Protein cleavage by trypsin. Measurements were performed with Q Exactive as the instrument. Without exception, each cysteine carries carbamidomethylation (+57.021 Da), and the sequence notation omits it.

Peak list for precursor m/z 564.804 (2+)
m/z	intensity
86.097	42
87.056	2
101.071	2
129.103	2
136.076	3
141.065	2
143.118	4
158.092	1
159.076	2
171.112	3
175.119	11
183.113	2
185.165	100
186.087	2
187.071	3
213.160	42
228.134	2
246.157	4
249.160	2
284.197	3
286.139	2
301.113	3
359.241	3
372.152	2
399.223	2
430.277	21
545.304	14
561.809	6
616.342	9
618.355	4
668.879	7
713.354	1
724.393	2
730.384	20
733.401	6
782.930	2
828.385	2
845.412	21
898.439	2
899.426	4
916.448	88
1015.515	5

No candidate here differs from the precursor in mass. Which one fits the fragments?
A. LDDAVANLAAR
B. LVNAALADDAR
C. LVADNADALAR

Option C: LVADNADALAR.

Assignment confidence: near certain, 99%
Marked peaks: a2 at 185.17 | y9 at 916.45 | immonium L/I at 86.10 | b2 at 213.16 | y4 at 430.28 | y8 at 845.41 | y7 at 730.38 | y5 at 545.30 | y1 at 175.12 | y6 at 616.34 | y10 at 1015.52 | y9-NH3 at 899.43 | int. VA-CO at 143.12 | y2 at 246.16 | int. VA at 171.11 | int. ADN at 301.11 | y3 at 359.24 | b3 at 284.20 | int. AD at 187.07 | y8-NH3 at 828.39 | immonium N at 87.06 | int. NA at 186.09 | int. VAD at 286.14 | y9-H2O at 898.44 | b4 at 399.22 | int. AD-CO at 159.08 | int. ADNA at 372.15 | y7-NH3 at 713.35 | y1-NH3 at 158.09